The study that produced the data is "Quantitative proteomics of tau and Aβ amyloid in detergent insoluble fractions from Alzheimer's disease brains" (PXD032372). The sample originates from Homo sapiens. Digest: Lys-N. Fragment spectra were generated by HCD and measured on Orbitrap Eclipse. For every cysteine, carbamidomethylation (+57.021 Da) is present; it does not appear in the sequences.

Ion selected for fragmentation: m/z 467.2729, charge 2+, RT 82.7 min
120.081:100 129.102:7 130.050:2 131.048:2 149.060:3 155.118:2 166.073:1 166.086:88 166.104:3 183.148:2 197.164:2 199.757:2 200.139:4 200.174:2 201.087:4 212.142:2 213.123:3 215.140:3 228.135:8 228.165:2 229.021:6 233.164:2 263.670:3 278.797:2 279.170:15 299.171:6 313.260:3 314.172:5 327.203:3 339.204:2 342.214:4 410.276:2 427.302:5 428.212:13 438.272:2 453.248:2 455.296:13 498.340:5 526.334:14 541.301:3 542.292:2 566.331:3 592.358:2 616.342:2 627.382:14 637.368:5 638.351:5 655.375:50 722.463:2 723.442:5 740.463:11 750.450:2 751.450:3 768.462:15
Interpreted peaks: 166.09 y1 +F; 279.17 y2 +L; 342.21 b3 +KVN; 455.30 b4 +L; 526.33 b5 +A; 263.67 b5^2; 655.38 b6 +E; 768.46 b7 +L; 438.27 b4-NH3; 637.37 b6-H2O; 638.35 b6-NH3; 750.45 b7-H2O; 200.17 a2; 427.30 a4; 498.34 a5; 627.38 a6; 740.46 a7; 200.14 internal NL-CO; 201.09 internal AE; 228.14 internal NL; 299.17 internal NLA; 314.17 internal LAE; 327.20 internal VNL; 428.21 internal NLAE; 120.08 imm F
Candidate: KVNLAELF
Match confidence: almost certain
Mods: none
Intensity explained: 84%
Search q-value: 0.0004
Precursor neutral mass: 932.531 Da